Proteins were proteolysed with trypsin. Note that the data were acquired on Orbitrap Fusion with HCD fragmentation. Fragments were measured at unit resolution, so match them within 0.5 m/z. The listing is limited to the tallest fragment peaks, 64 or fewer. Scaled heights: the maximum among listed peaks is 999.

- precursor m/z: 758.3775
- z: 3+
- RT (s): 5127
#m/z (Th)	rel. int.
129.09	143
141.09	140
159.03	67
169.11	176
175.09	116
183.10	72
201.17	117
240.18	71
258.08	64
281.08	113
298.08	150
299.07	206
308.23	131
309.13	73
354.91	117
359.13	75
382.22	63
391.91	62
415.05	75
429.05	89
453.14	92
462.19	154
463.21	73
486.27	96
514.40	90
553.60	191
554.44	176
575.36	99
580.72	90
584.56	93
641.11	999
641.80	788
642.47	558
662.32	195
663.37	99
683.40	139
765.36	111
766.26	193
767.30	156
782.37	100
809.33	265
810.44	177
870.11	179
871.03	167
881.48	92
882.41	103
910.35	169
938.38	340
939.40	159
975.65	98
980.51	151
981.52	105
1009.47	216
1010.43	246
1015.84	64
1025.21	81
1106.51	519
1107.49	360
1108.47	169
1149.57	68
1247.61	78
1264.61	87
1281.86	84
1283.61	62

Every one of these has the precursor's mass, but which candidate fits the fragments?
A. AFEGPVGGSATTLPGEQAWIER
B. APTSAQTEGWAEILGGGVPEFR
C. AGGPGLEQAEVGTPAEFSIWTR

C fits best.

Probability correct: 99%
Peak annotations: 129.09 = b2 | 159.03 = immonium W | 175.09 = y1 | 258.08 = y2-H2O | 453.14 = b6 | 462.19 = y3 | 575.36 = y4 | 584.56 = b13(2+) | 662.32 = y5 | 663.37 = y5 M+1 | 782.37 = y14(2+) | 809.33 = y6 | 810.44 = y6 M+1 | 882.41 = a10 | 910.35 = b10 | 938.38 = y7 | 939.40 = y7 M+1 | 1009.47 = y8 or b11 | 1106.51 = y9 | 1107.49 = y9 M+1 | 1149.57 = b13-H2O | 1264.61 = y11 or b14